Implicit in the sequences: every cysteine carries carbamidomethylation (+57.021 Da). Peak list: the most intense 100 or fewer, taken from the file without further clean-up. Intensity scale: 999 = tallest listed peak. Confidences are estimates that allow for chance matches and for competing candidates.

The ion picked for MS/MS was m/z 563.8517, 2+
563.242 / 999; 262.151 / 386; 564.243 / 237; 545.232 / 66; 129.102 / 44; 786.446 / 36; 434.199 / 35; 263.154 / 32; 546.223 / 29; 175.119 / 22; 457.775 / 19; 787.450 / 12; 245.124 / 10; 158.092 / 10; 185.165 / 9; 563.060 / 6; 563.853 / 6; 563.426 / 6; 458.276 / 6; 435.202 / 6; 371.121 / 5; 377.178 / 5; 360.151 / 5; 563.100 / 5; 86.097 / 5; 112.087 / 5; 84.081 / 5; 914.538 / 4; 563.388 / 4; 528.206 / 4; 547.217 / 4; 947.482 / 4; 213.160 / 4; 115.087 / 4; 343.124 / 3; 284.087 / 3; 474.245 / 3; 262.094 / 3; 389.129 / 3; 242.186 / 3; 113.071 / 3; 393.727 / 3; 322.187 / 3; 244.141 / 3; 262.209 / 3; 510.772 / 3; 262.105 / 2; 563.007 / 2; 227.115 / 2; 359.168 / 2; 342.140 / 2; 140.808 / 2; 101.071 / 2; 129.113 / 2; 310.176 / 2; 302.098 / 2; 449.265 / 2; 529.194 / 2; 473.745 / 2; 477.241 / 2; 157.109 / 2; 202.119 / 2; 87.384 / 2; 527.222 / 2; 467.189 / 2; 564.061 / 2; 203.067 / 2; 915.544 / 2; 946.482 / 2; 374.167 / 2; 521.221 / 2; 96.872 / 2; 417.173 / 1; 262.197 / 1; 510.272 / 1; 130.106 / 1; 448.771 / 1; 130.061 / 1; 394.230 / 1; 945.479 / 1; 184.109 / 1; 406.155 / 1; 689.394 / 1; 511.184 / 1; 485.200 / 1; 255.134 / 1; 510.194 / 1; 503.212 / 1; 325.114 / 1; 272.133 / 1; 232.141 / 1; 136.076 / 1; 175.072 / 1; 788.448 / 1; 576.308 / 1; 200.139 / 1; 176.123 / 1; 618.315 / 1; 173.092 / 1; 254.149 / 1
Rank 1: VIKPLVSTNR
Confidence: 90%
Mods: none | Chemical formula: C50H91N15O14 | Precursor error: +1.6 ppm | Observed mass: 1125.689 Da | Order not shown by the fragments: V1-I2, S7-N9
Peak identities:
786.446 y(7)
175.119 y(1)
457.775 y(8)++
787.450 y(7) isotope
158.092 y(1)-NH3
185.165 a(2)
563.853 p++
458.276 y(8)++ isotope
86.097 imm(L/I)
112.087 imm(R-NH3)
84.081 imm(K-NH3)
914.538 y(8)
213.160 b(2)
393.727 y(7)++
129.113 imm(R)
449.265 y(8)-NH3++
477.241 y(4)
157.109 y(1)-H2O
915.544 y(8) isotope
448.771 y(8)-H2O++
394.230 y(7)++ isotope
689.394 y(6)
272.133 y(2)-NH3
788.448 y(7) 2nd isotope
576.308 y(5)
176.123 y(1) isotope

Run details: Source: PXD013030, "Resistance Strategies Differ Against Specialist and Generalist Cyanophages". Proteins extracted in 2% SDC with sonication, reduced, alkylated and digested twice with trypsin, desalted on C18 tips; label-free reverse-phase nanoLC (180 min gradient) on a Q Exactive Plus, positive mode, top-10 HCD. Sample details: organism: Synechococcus; treatment: cyanophage infection. Digested with trypsin. The method of fragmentation was HCD.